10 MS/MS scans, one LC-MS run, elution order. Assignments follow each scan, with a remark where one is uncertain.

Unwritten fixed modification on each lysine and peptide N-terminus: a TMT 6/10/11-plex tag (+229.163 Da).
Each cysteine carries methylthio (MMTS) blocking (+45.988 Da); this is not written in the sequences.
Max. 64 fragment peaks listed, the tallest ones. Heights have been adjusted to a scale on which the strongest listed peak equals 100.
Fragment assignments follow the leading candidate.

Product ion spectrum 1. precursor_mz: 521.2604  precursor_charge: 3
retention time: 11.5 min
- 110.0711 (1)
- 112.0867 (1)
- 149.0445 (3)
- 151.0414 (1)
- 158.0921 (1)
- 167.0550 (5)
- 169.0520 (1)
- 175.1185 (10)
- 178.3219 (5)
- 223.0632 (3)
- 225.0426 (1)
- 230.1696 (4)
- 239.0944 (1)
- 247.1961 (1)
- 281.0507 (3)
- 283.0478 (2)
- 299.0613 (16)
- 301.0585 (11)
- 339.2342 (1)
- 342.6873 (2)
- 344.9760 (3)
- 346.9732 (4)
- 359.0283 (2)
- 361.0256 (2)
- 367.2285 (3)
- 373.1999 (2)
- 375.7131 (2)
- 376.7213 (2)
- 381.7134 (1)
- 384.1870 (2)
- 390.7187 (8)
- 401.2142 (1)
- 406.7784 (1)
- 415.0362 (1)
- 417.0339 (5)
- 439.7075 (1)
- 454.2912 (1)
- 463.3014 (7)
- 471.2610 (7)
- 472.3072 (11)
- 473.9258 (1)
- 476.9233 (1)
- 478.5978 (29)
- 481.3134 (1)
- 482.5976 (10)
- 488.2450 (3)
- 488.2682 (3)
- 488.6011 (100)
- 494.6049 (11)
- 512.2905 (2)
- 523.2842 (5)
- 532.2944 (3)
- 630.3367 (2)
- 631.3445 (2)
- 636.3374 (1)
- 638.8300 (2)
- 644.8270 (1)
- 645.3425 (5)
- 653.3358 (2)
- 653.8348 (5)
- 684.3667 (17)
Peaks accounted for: 175.1185 -> y(1); 401.2142 -> y(3); 488.2450 -> y(4); 684.3667 -> y(6); 342.6873 -> y(6)(2+); 471.2610 -> y(8)(2+); 367.2285 -> b(1); 439.7075 -> b(5)(2+); 158.0921 -> y(1)-NH3; 384.1870 -> y(3)-NH3; 523.2842 -> b(3)-H3PO4; 390.7187 -> b(5)-H3PO4(2+); 532.2944 -> b(8)-H3PO4(2+); 645.3425 -> b(10)-H3PO4(2+); 339.2342 -> a(1); 488.6011 -> prec-H3PO4(3+); 110.0711 -> Imm-H; 112.0867 -> Imm-R-NH3; 230.1696 -> whole tag
Best candidate: HSS(ph)TRPVSPER (confidence 0.55); alternatively HS(ph)STRPVSPER (confidence 0.40)
Positional isomers that this scan does not fully resolve.

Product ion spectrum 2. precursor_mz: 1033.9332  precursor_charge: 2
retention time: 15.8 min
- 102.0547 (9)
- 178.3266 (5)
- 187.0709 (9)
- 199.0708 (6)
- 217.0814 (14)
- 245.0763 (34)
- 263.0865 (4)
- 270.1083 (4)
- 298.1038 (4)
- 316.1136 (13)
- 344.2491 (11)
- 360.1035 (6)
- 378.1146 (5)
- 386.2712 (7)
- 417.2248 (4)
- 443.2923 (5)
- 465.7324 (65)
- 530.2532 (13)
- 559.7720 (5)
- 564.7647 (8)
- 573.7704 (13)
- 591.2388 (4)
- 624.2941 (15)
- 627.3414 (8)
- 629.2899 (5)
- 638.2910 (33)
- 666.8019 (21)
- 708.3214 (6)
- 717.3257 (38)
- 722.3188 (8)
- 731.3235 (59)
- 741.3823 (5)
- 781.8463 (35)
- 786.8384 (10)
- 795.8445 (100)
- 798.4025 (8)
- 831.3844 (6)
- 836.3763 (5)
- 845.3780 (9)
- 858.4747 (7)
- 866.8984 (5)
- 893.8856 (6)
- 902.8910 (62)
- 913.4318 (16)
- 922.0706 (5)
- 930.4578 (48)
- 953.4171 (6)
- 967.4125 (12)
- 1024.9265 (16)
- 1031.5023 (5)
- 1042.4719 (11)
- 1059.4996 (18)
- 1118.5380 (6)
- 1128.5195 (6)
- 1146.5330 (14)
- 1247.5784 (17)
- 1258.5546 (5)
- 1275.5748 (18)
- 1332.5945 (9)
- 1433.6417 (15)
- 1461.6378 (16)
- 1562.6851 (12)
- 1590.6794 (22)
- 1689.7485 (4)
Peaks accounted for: 263.0865 -> y(2); 378.1146 -> y(3); 386.2712 -> b(1); 443.2923 -> b(2); 930.4578 -> b(9); 465.7324 -> b(9)(2+); 1059.4996 -> b(10); 530.2532 -> b(10)(2+); 1146.5330 -> b(11); 573.7704 -> b(11)(2+); 1275.5748 -> b(12); 638.2910 -> b(12)(2+); 1332.5945 -> b(13); 666.8019 -> b(13)(2+); 1461.6378 -> b(14); 731.3235 -> b(14)(2+); 1590.6794 -> b(15); 795.8445 -> b(15)(2+); 1689.7485 -> b(16); 845.3780 -> b(16)(2+); 902.8910 -> b(17)(2+); 967.4125 -> b(18)(2+); 245.0763 -> y(2)-H2O; 360.1035 -> y(3)-H2O; 627.3414 -> b(5)-NH3; 741.3823 -> b(7)-NH3; 798.4025 -> b(8)-NH3; 913.4318 -> b(9)-NH3; 1042.4719 -> b(10)-NH3; 1128.5195 -> b(11)-H2O; 564.7647 -> b(11)-H2O(2+); 1258.5546 -> b(12)-NH3; 629.2899 -> b(12)-H2O(2+); 722.3188 -> b(14)-H2O(2+); 786.8384 -> b(15)-H2O(2+); 836.3763 -> b(16)-H2O(2+); 893.8856 -> b(17)-H2O(2+); 1031.5023 -> a(10); 1118.5380 -> a(11); 1247.5784 -> a(12); 1433.6417 -> a(14); 1562.6851 -> a(15); 1024.9265 -> prec-H2O(2+); 187.0709 -> internal EG; 199.0708 -> internal ES-H2O; 217.0814 -> internal ES; 298.1038 -> internal EGE-H2O; 316.1136 -> internal EGE; 102.0547 -> Imm-E
Best candidate: RGGGSGGGDESEGEEVDED (confidence 0.99)

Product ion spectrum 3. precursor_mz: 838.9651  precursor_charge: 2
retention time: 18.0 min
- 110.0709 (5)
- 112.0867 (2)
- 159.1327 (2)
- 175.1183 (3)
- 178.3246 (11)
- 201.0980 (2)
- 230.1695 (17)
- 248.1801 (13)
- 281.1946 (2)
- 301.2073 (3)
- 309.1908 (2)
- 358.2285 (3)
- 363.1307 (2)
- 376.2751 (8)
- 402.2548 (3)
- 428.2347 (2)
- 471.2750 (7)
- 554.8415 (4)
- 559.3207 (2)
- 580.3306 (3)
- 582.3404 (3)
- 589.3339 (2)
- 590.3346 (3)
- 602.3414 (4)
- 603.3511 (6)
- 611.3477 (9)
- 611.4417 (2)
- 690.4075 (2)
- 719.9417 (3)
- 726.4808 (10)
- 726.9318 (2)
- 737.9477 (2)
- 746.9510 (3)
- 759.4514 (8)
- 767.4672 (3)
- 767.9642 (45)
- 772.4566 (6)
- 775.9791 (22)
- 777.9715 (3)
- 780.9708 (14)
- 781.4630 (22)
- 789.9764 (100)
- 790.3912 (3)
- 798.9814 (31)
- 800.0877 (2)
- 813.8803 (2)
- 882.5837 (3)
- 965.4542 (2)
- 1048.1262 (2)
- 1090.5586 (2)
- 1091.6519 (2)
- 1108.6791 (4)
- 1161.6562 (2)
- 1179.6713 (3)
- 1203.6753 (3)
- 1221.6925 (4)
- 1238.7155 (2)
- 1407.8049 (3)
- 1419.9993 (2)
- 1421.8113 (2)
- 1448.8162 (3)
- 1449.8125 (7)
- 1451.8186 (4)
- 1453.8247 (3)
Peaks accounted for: 376.2751 -> y(1); 726.4808 -> y(4); 882.5837 -> y(5); 1108.6791 -> y(7); 554.8415 -> y(7)(2+); 301.2073 -> b(1); 402.2548 -> b(2); 1091.6519 -> y(7)-NH3; 471.2750 -> b(3)-H3PO4; 1203.6753 -> b(9)-H3PO4; 602.3414 -> b(9)-H3PO4(2+); 789.9764 -> prec-H3PO4(2+); 112.0867 -> Imm-R-NH3; 230.1695 -> whole tag
Best candidate: ATS(ph)PERPPRK (confidence 0.99)

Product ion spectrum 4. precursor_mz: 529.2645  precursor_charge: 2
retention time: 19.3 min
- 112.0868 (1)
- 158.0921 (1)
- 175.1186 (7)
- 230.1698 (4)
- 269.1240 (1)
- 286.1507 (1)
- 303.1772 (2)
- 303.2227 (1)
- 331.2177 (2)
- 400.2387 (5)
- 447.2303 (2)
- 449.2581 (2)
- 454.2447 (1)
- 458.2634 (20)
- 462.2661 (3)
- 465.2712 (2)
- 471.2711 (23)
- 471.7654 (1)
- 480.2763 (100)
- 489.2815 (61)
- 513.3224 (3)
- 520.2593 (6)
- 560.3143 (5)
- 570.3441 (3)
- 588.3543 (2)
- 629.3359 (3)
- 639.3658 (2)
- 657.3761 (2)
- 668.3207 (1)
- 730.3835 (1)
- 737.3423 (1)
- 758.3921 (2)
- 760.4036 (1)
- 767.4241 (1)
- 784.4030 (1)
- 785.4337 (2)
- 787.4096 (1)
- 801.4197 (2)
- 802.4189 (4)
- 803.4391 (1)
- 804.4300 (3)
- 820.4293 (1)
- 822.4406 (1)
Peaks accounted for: 175.1186 -> y(1); 303.1772 -> y(2); 447.2303 -> y(4); 560.3143 -> y(5); 331.2177 -> b(1); 668.3207 -> b(4); 158.0921 -> y(1)-NH3; 286.1507 -> y(2)-NH3; 629.3359 -> y(6)-H3PO4; 400.2387 -> b(2)-H3PO4; 513.3224 -> b(3)-H3PO4; 570.3441 -> b(4)-H3PO4; 657.3761 -> b(5)-H3PO4; 737.3423 -> b(5)-H2O; 785.4337 -> b(6)-H3PO4; 303.2227 -> a(1); 480.2763 -> prec-H3PO4(2+); 520.2593 -> prec-H2O(2+); 112.0868 -> Imm-R-NH3; 230.1698 -> whole tag
Best candidate: TS(ph)LGSQR (confidence 0.98)

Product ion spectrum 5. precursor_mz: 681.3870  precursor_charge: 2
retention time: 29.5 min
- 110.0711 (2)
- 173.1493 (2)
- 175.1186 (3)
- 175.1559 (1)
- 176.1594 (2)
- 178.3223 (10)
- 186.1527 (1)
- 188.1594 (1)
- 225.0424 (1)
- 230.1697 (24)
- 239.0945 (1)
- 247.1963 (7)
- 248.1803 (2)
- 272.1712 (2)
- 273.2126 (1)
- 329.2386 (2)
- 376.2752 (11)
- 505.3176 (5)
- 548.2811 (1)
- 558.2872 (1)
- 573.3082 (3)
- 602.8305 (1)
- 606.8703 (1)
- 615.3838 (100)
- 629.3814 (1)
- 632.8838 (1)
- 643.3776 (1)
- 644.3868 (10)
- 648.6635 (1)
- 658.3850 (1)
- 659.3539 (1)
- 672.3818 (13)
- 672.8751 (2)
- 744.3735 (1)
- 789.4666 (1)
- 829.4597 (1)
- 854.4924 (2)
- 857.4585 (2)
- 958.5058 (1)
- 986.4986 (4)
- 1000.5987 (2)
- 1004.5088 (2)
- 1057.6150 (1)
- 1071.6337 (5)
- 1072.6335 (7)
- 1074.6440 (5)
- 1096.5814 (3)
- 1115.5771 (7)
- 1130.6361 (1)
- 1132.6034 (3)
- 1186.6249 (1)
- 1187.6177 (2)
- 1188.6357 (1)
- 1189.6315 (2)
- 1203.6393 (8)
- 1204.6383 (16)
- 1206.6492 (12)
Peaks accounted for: 376.2752 -> y(1); 505.3176 -> y(2); 789.4666 -> y(5); 329.2386 -> b(1); 573.3082 -> b(3); 744.3735 -> b(5); 857.4585 -> b(6); 986.4986 -> b(7); 829.4597 -> a(6); 958.5058 -> a(7); 672.3818 -> prec-H2O(2+); 672.8751 -> prec-NH3(2+); 230.1697 -> whole tag
Best candidate: VEDGNLEK (confidence 0.90)

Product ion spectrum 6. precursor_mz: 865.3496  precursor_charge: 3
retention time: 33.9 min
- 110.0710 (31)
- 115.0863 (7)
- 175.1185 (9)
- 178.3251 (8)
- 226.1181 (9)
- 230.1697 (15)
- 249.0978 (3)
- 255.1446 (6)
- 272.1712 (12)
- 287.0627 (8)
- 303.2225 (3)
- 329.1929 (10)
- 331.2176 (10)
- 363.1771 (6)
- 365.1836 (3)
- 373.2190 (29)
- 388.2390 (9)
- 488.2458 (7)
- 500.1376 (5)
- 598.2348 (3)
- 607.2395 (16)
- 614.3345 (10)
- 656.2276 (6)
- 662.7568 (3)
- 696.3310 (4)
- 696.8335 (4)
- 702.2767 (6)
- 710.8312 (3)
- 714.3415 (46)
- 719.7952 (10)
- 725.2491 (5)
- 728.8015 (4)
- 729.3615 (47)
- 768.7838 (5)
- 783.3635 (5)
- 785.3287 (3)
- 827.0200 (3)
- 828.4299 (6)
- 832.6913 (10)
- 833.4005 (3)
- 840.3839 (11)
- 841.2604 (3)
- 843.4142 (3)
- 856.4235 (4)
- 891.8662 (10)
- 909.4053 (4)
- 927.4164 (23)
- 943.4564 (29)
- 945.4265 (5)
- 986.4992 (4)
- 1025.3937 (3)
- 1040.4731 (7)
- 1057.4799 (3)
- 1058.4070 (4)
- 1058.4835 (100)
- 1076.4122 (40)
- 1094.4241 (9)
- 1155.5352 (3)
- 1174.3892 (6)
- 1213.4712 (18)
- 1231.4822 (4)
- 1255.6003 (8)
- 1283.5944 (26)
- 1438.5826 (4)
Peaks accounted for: 175.1185 -> y(1); 272.1712 -> y(2); 373.2190 -> y(3); 488.2458 -> y(4); 714.3415 -> y(6); 1025.3937 -> y(9); 1174.3892 -> y(10); 656.2276 -> y(11)(2+); 768.7838 -> y(13)(2+); 331.2176 -> b(1); 388.2390 -> b(2); 614.3345 -> b(4); 729.3615 -> b(5); 828.4299 -> b(6); 943.4564 -> b(7); 1058.4835 -> b(8); 1155.5352 -> b(9); 1283.5944 -> b(10); 710.8312 -> b(11)(2+); 785.3287 -> b(12)(2+); 255.1446 -> y(2)-NH3; 696.3310 -> y(6)-H2O; 783.3635 -> y(7)-H3PO4; 840.3839 -> y(8)-H3PO4; 927.4164 -> y(9)-H3PO4; 1076.4122 -> y(10)-H3PO4; 1213.4712 -> y(11)-H3PO4; 607.2395 -> y(11)-H3PO4(2+); 1438.5826 -> y(13)-H3PO4; 719.7952 -> y(13)-H3PO4(2+); 1040.4731 -> b(8)-H2O; 891.8662 -> b(15)-H3PO4(2+); 303.2225 -> a(1); 1255.6003 -> a(10); 832.6913 -> prec-H3PO4(3+); 226.1181 -> internal PQ; 287.0627 -> internal HC; 363.1771 -> internal PQH; 110.0710 -> Imm-H; 230.1697 -> whole tag
Best candidate: TGPEDVDDPQHCSGS(ph)PEDTPR (confidence 0.99)

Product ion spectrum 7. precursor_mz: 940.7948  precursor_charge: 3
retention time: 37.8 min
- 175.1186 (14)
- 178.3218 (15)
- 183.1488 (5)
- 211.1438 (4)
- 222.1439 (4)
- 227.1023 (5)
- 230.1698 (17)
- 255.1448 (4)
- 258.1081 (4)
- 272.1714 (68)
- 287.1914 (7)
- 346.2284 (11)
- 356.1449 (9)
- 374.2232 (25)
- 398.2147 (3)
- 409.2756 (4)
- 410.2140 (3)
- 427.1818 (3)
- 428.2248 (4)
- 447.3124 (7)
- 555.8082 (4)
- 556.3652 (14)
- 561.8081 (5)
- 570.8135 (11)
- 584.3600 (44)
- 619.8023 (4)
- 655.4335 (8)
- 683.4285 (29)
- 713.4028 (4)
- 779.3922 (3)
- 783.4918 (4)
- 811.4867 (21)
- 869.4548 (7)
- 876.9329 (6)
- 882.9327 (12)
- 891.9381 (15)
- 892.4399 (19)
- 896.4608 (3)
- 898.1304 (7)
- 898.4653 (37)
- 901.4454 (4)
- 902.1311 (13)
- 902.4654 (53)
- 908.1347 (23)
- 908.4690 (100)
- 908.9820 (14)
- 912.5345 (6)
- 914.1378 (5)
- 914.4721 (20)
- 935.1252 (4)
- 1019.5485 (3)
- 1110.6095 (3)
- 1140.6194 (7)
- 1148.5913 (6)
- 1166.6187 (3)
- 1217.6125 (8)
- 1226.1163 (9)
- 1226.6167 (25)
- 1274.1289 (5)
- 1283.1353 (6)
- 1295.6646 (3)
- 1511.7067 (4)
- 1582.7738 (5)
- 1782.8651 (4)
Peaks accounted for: 175.1186 -> y(1); 272.1714 -> y(2); 619.8023 -> y(8)(2+); 287.1914 -> b(1); 374.2232 -> b(2); 584.3600 -> b(4); 683.4285 -> b(5); 811.4867 -> b(6); 1166.6187 -> b(9); 1295.6646 -> b(10); 1582.7738 -> b(13); 255.1448 -> y(2)-NH3; 428.2248 -> y(4)-H3PO4; 1140.6194 -> y(8)-H3PO4; 570.8135 -> y(8)-H3PO4(2+); 1782.8651 -> y(14)-H3PO4; 891.9381 -> y(14)-H3PO4(2+); 1226.1163 -> b(19)-H3PO4(2+); 346.2284 -> a(2); 556.3652 -> a(4); 655.4335 -> a(5); 783.4918 -> a(6); 908.1347 -> prec-H3PO4(3+); 935.1252 -> prec-NH3(3+); 356.1449 -> internal EPE; 427.1818 -> internal PEEA; 713.4028 -> internal EPKE; 230.1698 -> whole tag; 892.4399 -> y(14)-H3PO4(2+)+i; 1226.6167 -> b(19)-H3PO4(2+)+i
Best candidate: GSPIVQEPEEASEPKEESS(ph)PR (confidence 0.95); alternatively GSPIVQEPEEASEPKEES(ph)SPR (confidence 0.05)
Positional isomers that this scan does not fully resolve.

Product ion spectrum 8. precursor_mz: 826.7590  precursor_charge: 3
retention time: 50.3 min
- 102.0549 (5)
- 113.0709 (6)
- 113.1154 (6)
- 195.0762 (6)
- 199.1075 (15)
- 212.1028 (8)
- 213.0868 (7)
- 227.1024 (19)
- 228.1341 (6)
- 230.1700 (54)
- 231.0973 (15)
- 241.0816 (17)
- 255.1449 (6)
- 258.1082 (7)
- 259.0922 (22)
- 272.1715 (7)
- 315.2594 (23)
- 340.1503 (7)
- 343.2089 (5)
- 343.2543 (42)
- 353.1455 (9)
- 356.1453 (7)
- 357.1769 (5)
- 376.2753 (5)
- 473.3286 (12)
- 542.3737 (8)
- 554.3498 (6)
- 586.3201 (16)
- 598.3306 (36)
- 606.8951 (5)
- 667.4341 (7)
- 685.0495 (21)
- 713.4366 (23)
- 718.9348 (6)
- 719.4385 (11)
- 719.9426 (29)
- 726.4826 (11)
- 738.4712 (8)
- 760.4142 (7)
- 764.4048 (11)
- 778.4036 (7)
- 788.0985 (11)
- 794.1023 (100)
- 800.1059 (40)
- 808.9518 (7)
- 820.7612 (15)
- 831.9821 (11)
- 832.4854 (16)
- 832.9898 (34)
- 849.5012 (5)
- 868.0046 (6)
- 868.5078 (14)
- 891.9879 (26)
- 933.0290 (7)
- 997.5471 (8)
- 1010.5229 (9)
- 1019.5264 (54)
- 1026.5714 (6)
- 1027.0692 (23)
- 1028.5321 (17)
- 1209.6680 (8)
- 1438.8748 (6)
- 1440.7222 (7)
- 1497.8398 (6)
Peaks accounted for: 272.1715 -> y(2); 343.2089 -> y(3); 598.3306 -> y(6); 343.2543 -> b(1); 554.3498 -> b(3); 667.4341 -> b(4); 738.4712 -> b(5); 1209.6680 -> b(10); 808.9518 -> b(14)(2+); 255.1449 -> y(2)-NH3; 764.4048 -> y(8)-H3PO4; 586.3201 -> y(12)-H3PO4(2+); 778.4036 -> y(16)-H3PO4(2+); 1019.5264 -> y(21)-H3PO4(2+); 891.9879 -> b(16)-H3PO4(2+); 315.2594 -> a(1); 794.1023 -> prec-H3PO4(3+); 820.7612 -> prec-H2O(3+); 258.1082 -> internal AEG; 102.0549 -> Imm-E; 230.1700 -> whole tag
Best candidate: LPNLASPSAEGPPRPS(ph)PGTAPR (confidence 0.90)

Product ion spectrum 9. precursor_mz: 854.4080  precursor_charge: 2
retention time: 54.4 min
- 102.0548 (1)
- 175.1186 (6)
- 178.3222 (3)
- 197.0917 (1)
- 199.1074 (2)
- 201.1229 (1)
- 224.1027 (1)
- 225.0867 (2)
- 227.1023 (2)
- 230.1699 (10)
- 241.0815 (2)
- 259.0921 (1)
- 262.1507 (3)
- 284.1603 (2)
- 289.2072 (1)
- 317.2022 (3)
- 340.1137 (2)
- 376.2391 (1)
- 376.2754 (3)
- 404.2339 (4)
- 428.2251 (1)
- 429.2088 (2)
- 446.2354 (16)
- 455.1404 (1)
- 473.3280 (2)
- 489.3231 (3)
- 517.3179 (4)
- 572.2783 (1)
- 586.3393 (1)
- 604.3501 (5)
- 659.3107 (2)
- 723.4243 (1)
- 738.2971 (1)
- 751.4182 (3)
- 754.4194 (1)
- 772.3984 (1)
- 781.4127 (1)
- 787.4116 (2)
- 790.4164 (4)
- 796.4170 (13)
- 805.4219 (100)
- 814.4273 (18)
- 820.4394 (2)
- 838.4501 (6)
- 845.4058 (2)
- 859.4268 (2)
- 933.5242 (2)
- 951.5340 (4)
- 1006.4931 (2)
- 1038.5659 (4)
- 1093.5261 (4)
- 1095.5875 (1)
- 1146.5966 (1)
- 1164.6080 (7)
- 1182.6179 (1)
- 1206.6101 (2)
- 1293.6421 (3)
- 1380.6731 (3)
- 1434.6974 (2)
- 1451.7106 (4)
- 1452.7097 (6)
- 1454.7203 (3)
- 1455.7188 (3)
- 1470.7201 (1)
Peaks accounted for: 175.1186 -> y(1); 262.1507 -> y(2); 446.2354 -> y(4); 317.2022 -> b(1); 404.2339 -> b(2); 517.3179 -> b(3); 604.3501 -> b(4); 751.4182 -> b(5); 838.4501 -> b(6); 951.5340 -> b(7); 1038.5659 -> b(8); 1095.5875 -> b(9); 428.2251 -> y(4)-H2O; 429.2088 -> y(4)-NH3; 572.2783 -> y(6)-H3PO4; 659.3107 -> y(7)-H3PO4; 772.3984 -> y(8)-H3PO4; 859.4268 -> y(9)-H3PO4; 1006.4931 -> y(10)-H3PO4; 1093.5261 -> y(11)-H3PO4; 1206.6101 -> y(12)-H3PO4; 1293.6421 -> y(13)-H3PO4; 586.3393 -> b(4)-H2O; 820.4394 -> b(6)-H2O; 933.5242 -> b(7)-H2O; 1164.6080 -> b(10)-H3PO4; 289.2072 -> a(1); 376.2391 -> a(2); 489.3231 -> a(3); 723.4243 -> a(5); 805.4219 -> prec-H3PO4(2+); 845.4058 -> prec-H2O(2+); 201.1229 -> internal SL; 230.1699 -> whole tag
Best candidate: SSLSFSLSGS(ph)PSSR (confidence 0.99)

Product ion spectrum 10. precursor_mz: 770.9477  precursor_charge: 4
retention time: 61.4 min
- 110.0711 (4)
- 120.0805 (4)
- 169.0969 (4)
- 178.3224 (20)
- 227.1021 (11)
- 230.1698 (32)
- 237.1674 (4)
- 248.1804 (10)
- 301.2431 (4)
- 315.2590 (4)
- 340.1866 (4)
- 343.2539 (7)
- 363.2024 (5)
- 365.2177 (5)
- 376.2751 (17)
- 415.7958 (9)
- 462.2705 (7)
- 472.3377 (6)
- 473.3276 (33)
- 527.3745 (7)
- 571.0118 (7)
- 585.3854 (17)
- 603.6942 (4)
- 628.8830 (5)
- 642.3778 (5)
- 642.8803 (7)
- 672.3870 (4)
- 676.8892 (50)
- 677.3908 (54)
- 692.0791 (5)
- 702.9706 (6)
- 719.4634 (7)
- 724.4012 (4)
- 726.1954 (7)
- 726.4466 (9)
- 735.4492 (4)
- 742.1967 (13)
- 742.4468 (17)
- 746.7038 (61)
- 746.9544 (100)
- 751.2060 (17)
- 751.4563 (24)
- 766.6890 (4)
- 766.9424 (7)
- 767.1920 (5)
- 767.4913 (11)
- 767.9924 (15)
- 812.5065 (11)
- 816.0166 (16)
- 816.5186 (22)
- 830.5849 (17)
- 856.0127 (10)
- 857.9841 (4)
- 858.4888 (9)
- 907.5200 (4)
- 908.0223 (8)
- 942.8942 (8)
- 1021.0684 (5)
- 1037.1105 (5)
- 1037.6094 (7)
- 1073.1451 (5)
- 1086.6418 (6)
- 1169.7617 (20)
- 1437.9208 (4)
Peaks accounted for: 376.2751 -> y(1); 830.5849 -> y(3); 415.7958 -> y(3)(2+); 472.3377 -> y(4)(2+); 1169.7617 -> y(6); 585.3854 -> y(6)(2+); 767.4913 -> y(10)(2+); 816.0166 -> y(11)(2+); 343.2539 -> b(1); 527.3745 -> b(3); 642.3778 -> b(9)(2+); 676.8892 -> b(10)-H3PO4(2+); 857.9841 -> b(14)-H3PO4(2+); 907.5200 -> b(15)-H3PO4(2+); 315.2590 -> a(1); 766.6890 -> prec-NH3(4+); 340.1866 -> internal PEI; 363.2024 -> internal PPPA; 365.2177 -> internal PPAV; 462.2705 -> internal PPPAV; 230.1698 -> whole tag; 642.8803 -> b(9)(2+)+i; 677.3908 -> b(10)-H3PO4(2+)+i; 766.9424 -> prec-NH3(4+)+i; 767.1920 -> prec-NH3(4+)+2i; 767.9924 -> y(10)(2+)+i; 816.5186 -> y(11)(2+)+i; 858.4888 -> b(14)-H3PO4(2+)+i; 908.0223 -> b(15)-H3PO4(2+)+i
Best candidate: IAIITQREES(ph)PPPAVPEIPKK (confidence 0.95)

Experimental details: Sample source (organism): Mus musculus. Sample details: strain: C57BL/6J; material: quadriceps muscle; extract: TiO2 phosphopeptide enrichment (acetyl-lysine flow-through); sex: female; mixed groups: young, aged, aged + Corylin, pooled reference. Digestion: trypsin. Data acquired on Orbitrap Fusion Lumos.